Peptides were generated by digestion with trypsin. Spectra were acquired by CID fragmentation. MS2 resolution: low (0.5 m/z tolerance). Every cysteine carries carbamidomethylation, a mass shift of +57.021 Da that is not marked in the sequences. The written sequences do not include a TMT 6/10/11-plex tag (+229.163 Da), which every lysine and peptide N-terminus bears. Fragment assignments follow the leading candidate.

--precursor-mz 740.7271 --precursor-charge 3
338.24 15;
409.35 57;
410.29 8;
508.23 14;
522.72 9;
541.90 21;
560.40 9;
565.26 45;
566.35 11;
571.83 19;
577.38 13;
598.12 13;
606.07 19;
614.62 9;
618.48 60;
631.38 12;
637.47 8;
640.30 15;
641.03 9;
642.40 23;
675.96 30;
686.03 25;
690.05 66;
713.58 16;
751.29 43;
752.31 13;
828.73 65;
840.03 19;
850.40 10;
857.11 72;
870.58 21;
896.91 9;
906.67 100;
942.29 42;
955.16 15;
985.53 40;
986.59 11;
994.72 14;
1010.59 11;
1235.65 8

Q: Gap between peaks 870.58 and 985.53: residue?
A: Gap 114.95: aspartate (D), residue mass 115.03.

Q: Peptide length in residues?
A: Its length is 18 residues.

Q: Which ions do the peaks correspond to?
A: 338.24 y2+ +YR; 409.35 y3+ +A; 508.23 y4+ +V; 565.26 y5+ +G; 751.29 y6+ +W; 850.40 y7+ +V; 1010.59 y8+ +C; 1235.65 y11+ +PAG; 618.48 y11++; 675.96 y12++ +D; 896.91 y16++; 642.40 b4+; 870.58 b6+ +VE; 985.53 b7+ +D; 541.90 b8++ +P; 577.38 b9++ +A; 606.07 b10++ +G; 686.03 b11++ +C; 828.73 b13++ +VW; 857.11 b14++ +G; 906.67 b15++ +V; 942.29 b16++ +A; 566.35 y5+ M+1; 752.31 y6+ M+1; 986.59 b7+ M+1

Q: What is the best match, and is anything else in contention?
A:
- VVTLVEDPAGCVWGVAYR (0.99)

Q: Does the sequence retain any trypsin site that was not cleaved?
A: No missed cleavages.